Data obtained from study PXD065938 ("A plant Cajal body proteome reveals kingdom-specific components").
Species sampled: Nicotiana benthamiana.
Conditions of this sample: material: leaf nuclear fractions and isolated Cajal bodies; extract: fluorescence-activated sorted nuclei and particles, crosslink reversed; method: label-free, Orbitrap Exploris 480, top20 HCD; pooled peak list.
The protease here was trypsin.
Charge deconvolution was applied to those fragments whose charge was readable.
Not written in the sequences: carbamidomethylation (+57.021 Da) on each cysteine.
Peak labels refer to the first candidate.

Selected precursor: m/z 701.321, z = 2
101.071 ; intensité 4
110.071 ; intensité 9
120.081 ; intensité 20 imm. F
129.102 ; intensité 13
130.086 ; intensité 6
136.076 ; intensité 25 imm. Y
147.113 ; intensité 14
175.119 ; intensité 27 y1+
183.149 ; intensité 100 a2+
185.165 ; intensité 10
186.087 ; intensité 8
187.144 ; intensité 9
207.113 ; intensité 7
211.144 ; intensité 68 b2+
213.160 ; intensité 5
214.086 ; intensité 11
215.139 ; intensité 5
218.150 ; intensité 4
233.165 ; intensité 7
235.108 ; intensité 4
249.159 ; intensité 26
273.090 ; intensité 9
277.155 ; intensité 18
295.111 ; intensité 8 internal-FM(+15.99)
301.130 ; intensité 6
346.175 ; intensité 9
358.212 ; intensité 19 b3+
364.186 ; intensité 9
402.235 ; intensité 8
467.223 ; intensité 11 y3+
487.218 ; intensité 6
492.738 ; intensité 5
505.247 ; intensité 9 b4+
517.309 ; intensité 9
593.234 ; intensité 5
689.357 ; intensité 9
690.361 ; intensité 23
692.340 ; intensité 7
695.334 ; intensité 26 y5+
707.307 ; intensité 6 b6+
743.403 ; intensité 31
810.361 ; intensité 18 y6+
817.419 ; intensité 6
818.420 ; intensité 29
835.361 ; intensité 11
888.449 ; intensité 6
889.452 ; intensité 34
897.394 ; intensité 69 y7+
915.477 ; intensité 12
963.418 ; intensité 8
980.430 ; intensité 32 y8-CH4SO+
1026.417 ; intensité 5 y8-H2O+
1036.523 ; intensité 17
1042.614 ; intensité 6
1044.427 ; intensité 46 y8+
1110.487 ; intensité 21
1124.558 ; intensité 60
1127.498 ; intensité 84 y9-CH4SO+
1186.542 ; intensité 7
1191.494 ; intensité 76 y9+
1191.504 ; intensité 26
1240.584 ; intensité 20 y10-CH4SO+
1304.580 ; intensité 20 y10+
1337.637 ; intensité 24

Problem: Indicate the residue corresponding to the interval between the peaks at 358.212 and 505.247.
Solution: Peak-to-peak difference 147.035; matches methionine (M) with oxidation, residue mass 147.035.

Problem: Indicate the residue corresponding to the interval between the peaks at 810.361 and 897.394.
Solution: Observed difference: 87.033. Matching residue: serine (S). Residue mass: 87.032.

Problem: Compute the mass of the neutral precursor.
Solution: 1400.627 Da, found by subtracting 1.00728 from the m/z and multiplying the difference by 2.

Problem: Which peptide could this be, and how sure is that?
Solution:
- PLFM(+15.99)SDVEYER	firm

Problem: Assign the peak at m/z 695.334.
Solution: m/z 695.334: y5+, the last 5 residues (VEYER), charge 1+.

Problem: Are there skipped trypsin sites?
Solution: None present.

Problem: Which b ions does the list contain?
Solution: b2, b3, b4 and b6.